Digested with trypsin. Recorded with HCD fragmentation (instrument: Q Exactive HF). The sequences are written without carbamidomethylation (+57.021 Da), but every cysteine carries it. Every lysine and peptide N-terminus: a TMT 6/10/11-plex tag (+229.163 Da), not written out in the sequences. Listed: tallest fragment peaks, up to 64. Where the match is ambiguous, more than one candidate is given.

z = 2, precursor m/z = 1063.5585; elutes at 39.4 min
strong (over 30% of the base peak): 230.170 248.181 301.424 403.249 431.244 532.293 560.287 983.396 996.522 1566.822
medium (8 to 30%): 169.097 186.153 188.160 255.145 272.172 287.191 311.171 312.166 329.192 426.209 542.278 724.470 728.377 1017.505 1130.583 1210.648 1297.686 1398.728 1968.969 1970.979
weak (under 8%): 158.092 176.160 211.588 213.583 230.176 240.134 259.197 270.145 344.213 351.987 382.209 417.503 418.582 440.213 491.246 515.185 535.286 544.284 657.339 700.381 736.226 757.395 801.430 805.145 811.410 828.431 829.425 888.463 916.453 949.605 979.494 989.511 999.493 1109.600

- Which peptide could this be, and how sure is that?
  GGSEPATSTLPAAAAATNGPR [0.99]

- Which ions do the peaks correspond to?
  560.287 b4, 532.293 a4, 996.522 y11, 230.170 intact tag, 1566.822 y17, 431.244 b3, 403.249 a3, 426.209 y4-NH3, 728.377 b6, 169.097 PA internal, 311.171 PAAA internal, 1130.583 b10, 255.145 y2-NH3, 312.166 y3-NH3, 1017.505 b9, 1297.686 y14, 542.278 b4-H2O, 1210.648 y13, 1398.728 y15, 329.192 y3, 287.191 b1, 272.172 y2, 757.395 y8, 240.134 PAA internal, 829.425 b7, 999.493 b9-H2O, 1109.600 y12, 158.092 y1-NH3, 344.213 b2, 979.494 y11-NH3, 989.511 a9, 700.381 a6, 811.410 b7-H2O, 382.209 PAAAA internal, 270.145 PAT internal, 657.339 b5, 544.284 y5, 828.431 y9, 888.463 a8, 259.197 a1, 916.453 b8, 801.430 a7

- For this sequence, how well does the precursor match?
  We calculate m/z 1063.5556, so the error is +2.7 ppm.

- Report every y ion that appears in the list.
  y2, y3, y5, y8, y9, y11, y12, y13, y14, y15 and y17.

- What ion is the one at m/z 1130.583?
  The peak at m/z 1130.583 is the ion b10, which here means the first 10 residues (GGSEPATSTL), charge 1+.

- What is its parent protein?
  Ras-related protein Rab-26 (Rab26, Q504M8), residues 11 to 31.